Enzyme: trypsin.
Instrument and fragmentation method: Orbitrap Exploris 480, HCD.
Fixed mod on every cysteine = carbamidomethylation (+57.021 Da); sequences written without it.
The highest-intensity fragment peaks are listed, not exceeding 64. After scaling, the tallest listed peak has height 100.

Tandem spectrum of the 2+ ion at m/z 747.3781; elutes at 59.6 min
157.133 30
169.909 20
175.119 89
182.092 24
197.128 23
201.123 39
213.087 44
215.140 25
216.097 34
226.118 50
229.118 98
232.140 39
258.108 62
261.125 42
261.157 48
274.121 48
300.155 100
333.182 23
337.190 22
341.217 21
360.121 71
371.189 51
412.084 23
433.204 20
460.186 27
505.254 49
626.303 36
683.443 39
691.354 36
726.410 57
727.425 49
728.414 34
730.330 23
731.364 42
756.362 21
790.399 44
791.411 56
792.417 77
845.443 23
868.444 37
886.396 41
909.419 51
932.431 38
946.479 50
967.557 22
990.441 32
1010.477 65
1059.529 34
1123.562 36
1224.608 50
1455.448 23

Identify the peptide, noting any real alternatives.
IDAALTAM[Oxidation]STGLADK - 99%

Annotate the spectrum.
mz,ion
201.12,a2
229.12,b2
258.11,int DAA
300.16,b3
333.18,y3
371.19,b4
691.35,y7
909.42,y9
946.48,y10-CH4SO
1010.48,y10
1123.56,y11

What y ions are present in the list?
y3, y7, y9, y10 and y11.

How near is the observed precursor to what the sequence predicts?
Compared with the calculated m/z (747.3794), the error amounts to -1.8 ppm.

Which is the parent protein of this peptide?
Glutathione S-transferase (gst-1, Q1LJ46), residues 131 to 145.

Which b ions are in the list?
b2, b3 and b4.